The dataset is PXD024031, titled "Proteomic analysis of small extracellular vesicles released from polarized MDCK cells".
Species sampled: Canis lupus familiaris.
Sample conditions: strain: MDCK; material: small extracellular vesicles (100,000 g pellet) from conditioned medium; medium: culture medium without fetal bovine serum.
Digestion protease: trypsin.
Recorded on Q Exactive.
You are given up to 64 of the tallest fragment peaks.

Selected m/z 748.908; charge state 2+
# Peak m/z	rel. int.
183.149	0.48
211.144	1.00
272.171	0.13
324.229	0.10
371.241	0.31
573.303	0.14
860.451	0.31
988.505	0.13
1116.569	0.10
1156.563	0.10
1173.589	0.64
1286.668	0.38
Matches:
- PLIGQQSTVSDVPR (near certain)
Mods: none | Backbone bonds with an ion: 8 of 13 | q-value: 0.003 | Stretches of unproven order: P1-L2, S7-V9, S10-D11, P13-R14
Fragment annotation: a2 (183.149) | b2 (211.144) | y2 (272.171) | b3 (324.229) | y3 (371.241) | y5 (573.303) | y8 (860.451) | y9 (988.505) | y10 (1116.569) | y11-17 (1156.563) | y11 (1173.589) | y12 (1286.668)